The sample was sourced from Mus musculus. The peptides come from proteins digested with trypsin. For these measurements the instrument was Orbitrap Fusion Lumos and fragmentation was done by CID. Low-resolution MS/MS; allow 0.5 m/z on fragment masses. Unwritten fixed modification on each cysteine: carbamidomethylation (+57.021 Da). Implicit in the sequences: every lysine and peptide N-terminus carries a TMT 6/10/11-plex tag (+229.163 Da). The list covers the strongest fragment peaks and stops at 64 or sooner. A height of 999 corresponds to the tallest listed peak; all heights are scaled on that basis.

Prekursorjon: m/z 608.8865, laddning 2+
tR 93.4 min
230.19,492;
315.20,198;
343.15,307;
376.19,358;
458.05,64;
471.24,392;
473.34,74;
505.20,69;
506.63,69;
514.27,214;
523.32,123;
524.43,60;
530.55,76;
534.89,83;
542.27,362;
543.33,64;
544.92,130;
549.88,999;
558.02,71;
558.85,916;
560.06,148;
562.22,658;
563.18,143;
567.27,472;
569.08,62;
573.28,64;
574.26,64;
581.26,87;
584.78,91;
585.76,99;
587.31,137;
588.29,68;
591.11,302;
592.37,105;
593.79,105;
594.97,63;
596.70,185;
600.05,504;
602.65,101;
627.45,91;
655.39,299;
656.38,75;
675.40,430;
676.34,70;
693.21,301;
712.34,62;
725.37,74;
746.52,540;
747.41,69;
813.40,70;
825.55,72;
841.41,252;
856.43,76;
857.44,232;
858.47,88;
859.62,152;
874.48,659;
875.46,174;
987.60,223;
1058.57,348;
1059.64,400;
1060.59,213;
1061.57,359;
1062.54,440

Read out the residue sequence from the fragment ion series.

For precursor m/z 608.8865 and charge 2+: neutral mass 1215.758 Da.

Take water plus a proton (19.018) as the start and read the y series from the C-terminus:
y1 376.19: +357.17 = K(+229.16)
y2 505.20: +129.01 = E
y3 562.22: +57.02 = G
y4 675.40: +113.18 = L/I
y5 746.52: +71.12 = A
y6 874.48: +127.96 = Q
Gap between the last y ion and the whole peptide (MH+): 342.29 = L/I with the terminal +229.16

b ions, from the N-terminus, starting at a proton (1.007):
b1 343.15: +342.14 = L/I with the terminal +229.16
b2 471.24: +128.09 = Q
b3 542.27: +71.03 = A
b4 655.39: +113.12 = L/I
b5 712.34: +56.95 = G
b6 841.41: +129.07 = E
Between the last b ion and the whole peptide (MH+ - H2O): 357.35 = K(+229.16)

The peptide matched here is IQALGEK; its mass is calculated as 1215.759 Da. Telling L from I takes more than these masses.

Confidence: 98%
Peak assignments: a1 at 315.20 | b1 at 343.15 | y1 at 376.19 | b2 at 471.24 | y2 at 505.20 | a3 at 514.27 | b3 at 542.27 | b3 iso1 at 543.33 | y3 at 562.22 | y3 iso1 at 563.18 | prec-H2O^2 at 600.05 | b4 at 655.39 | b4 iso1 at 656.38 | y4 at 675.40 | y4 iso1 at 676.34 | b5 at 712.34 | y5 at 746.52 | y5 iso1 at 747.41 | a6 at 813.40 | b6 at 841.41 | y6-H2O at 856.43 | y6-NH3 at 857.44 | y6-NH3 iso1 at 858.47 | y6 at 874.48 | y6 iso1 at 875.46